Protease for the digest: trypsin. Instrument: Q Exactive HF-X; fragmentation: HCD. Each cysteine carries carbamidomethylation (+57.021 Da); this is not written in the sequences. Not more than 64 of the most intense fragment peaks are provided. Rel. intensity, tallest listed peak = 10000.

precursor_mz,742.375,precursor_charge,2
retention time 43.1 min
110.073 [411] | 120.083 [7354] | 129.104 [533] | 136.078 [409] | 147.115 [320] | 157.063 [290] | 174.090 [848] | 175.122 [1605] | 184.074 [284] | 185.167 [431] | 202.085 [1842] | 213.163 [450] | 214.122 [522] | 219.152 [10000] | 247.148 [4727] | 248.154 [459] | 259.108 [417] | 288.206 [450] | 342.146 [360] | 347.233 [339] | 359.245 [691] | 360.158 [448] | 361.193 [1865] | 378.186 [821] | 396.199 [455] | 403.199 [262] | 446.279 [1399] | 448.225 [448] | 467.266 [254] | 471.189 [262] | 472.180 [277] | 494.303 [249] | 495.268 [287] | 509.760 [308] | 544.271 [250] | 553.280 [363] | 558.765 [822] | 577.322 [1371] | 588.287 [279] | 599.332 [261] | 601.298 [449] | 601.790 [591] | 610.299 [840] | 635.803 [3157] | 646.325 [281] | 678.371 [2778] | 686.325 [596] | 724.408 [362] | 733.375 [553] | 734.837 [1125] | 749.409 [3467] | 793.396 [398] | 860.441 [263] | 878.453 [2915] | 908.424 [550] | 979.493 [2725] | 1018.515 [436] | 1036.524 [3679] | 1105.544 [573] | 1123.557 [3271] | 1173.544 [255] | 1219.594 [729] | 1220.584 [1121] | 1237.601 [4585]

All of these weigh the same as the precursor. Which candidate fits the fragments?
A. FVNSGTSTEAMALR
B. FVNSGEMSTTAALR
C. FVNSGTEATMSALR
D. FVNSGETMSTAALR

Option: C; peptide: FVNSGTEATMSALR.

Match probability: 0.99
Assigned peaks: 120.083 Imm-F | 174.090 internal NS-28 | 175.122 y1 | 184.074 internal NS-18 | 202.085 internal NS | 214.122 internal VN | 219.152 a2 | 247.148 b2 | 259.108 internal NSG | 288.206 y2 | 359.245 y3 | 360.158 internal NSGT | 361.193 b3 | 446.279 y4 | 448.225 b4 | 509.760 y10-18(2+) | 553.280 y11-18(2+) | 577.322 y5 | 588.287 b6-18 | 610.299 y12-18(2+) | 678.371 y6 | 733.375 precursor-18(2+) | 749.409 y7 | 860.441 y8-18 | 878.453 y8 | 979.493 y9 | 1018.515 y10-18 | 1036.524 y10 | 1105.544 y11-18 | 1123.557 y11 | 1219.594 y12-18 | 1220.584 y12-17 | 1237.601 y12